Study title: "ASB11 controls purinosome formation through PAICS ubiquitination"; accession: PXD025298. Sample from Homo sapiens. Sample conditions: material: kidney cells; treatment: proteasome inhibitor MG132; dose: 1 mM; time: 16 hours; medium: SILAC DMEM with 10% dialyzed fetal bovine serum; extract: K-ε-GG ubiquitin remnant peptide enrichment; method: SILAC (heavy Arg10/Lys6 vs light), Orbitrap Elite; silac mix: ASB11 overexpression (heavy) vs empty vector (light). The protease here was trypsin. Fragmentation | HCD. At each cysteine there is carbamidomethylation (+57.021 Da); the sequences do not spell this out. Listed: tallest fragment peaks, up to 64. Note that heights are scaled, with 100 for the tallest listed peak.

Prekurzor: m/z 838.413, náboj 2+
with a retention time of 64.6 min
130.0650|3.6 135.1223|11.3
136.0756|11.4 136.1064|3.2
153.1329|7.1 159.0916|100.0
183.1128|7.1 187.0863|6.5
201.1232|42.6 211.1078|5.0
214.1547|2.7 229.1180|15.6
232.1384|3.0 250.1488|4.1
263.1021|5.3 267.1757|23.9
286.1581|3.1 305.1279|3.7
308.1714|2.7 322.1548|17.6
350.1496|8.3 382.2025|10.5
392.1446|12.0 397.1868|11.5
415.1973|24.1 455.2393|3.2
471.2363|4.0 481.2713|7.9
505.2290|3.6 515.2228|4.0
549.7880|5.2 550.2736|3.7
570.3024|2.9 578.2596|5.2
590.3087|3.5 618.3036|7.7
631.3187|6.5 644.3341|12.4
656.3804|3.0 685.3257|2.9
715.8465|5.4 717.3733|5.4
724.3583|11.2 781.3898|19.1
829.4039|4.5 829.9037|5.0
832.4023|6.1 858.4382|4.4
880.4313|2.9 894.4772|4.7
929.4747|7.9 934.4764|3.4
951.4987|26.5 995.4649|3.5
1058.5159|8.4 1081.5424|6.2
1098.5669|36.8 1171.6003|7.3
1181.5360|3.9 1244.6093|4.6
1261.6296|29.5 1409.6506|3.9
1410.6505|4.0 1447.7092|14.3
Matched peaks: 135.12 y1-H2O | 136.08 imm(Y) | 136.11 y1-NH3 | 153.13 y1 | 159.09 imm(W) | 201.12 a2 | 211.11 b2-H2O | 229.12 b2 | 250.15 y2-NH3 | 267.18 y2 | 286.16 int. VW | 308.17 int. GLH | 322.15 int. WY-CO | 350.15 int. WY | 382.20 y3 | 397.19 b3-H2O | 415.20 b3 | 455.24 int. FGLH | 471.24 int. GLHY | 481.27 y4 | 515.22 int. HYVD | 549.79 y9^2 | 550.27 a4 | 578.26 b4 | 631.32 y10^2 | 644.33 y5 | 715.85 y11-NH3^2 | 724.36 y11^2 | 781.39 y6 | 829.40 prec-H2O^2 | 829.90 prec-NH3^2 | 894.48 y7 | 934.48 y8-NH3 | 951.50 y8 | 1081.54 y9-NH3 | 1098.57 y9 | 1244.61 y10-NH3 | 1261.63 y10 | 1409.65 b11 | 1410.65 b11 isotope | 1447.71 y11
Rank 1: EVWYFGLHYVDNK(+6.02) [0.99]
Chemical formula: C75[13C]6H108N18O21 | Monoisotopic mass: 1674.8138 Da | Intensity explained: 82% | Source protein: Ezrin (EZR, P15311) | Position in protein: 41-53 | Taxon: Homo sapiens